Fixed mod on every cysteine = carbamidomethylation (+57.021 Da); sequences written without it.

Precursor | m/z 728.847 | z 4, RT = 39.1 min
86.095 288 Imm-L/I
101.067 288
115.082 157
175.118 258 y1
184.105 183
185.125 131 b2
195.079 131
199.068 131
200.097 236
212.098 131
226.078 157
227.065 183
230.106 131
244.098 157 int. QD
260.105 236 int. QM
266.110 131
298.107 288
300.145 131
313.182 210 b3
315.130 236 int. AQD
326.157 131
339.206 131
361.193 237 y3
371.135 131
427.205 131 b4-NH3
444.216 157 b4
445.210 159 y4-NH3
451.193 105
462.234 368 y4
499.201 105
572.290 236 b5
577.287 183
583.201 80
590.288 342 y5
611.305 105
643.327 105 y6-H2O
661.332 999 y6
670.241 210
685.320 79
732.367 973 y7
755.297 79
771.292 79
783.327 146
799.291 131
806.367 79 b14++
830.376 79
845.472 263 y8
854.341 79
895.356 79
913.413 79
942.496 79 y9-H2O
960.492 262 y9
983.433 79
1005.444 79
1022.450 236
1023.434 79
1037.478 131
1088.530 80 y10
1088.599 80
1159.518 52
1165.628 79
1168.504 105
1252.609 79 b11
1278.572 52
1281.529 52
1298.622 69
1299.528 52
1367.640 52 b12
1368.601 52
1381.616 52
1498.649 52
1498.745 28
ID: LAQMQQLSHQSDDEAAAQDLAAQTGER
Estimated confidence: 99%
Elemental formula: C117H190N38O47S; Calculated monoisotopic mass: 2911.3366 Da; Intensity explained: 52%; Neutral mass: 2911.359 Da

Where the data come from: Enzyme used for proteolysis: trypsin.